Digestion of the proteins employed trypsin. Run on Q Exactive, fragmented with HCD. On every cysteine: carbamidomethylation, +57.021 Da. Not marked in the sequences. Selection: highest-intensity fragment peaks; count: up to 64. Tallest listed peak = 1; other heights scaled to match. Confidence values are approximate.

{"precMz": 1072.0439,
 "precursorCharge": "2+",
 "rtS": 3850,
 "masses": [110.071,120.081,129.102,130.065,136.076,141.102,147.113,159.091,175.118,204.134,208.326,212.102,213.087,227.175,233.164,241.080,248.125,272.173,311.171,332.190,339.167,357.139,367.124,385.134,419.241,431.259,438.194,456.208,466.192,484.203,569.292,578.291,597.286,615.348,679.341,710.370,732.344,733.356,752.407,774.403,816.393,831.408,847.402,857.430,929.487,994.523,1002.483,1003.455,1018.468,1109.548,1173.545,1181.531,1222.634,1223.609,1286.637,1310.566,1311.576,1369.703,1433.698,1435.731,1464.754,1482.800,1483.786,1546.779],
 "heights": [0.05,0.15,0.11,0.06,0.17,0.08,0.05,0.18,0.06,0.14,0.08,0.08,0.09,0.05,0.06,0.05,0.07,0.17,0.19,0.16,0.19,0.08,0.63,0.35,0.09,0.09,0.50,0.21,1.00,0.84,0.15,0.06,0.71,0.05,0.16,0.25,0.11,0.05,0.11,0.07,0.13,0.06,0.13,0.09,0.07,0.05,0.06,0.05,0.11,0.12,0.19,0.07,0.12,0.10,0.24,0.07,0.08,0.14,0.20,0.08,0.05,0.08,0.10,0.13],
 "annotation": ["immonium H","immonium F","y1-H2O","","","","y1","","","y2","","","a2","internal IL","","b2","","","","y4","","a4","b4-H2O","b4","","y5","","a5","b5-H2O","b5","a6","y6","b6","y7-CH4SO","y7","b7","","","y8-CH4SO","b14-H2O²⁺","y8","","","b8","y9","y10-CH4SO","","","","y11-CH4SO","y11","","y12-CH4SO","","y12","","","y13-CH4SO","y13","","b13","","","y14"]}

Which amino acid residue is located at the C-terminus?
K, lysine.

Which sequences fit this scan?
1. (-17.03)-QEGSVILFIDELHTM(+15.99)VGAGK (almost certain, 99%)

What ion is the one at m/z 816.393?
The ion observed at m/z 816.393 is y8. It represents the last 8 residues (HTMVGAGK), charge 1+.